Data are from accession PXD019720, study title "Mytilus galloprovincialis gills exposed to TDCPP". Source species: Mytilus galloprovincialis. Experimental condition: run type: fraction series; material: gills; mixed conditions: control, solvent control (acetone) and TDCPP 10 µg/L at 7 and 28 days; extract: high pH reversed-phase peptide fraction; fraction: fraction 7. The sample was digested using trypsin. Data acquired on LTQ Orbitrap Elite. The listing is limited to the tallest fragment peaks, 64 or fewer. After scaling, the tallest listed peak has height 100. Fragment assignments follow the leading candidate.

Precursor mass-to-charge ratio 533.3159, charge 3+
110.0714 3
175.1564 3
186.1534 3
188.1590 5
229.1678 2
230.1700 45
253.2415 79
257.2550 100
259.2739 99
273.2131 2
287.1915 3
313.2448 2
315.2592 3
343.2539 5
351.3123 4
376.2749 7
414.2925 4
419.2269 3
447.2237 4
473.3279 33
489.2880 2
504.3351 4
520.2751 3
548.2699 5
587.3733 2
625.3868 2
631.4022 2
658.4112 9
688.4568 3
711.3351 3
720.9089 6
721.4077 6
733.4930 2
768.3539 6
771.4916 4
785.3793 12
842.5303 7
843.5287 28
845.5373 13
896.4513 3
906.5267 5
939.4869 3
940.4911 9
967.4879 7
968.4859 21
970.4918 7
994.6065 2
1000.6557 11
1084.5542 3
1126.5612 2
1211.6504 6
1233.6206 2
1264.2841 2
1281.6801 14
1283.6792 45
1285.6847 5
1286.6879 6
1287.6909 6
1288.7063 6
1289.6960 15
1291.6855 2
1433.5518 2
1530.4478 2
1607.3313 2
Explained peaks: y1 +K(+229.16) 376.2749; y2 +P 473.3279; b1 +(+229.16)-G 287.1915; b2 +C(+57.02) 447.2237; b3 +T 548.2699; b4 +Y 711.3351; b5 +G 768.3539; a2 419.2269; a3 520.2751; cleaved tag 230.1700
First choice: (+229.16)-GC(+57.02)TYGK(+229.16)PK(+229.16) (fairly confident)
PTMs: a TMT 6/10/11-plex tag on the N-terminus, carbamidomethylation on C2, a TMT 6/10/11-plex tag on K6 and a TMT 6/10/11-plex tag on K8
Theoretical neutral mass: 1596.9266 Da
Share of listed intensity explained: 16%
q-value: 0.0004
Observed mass: 1596.926 Da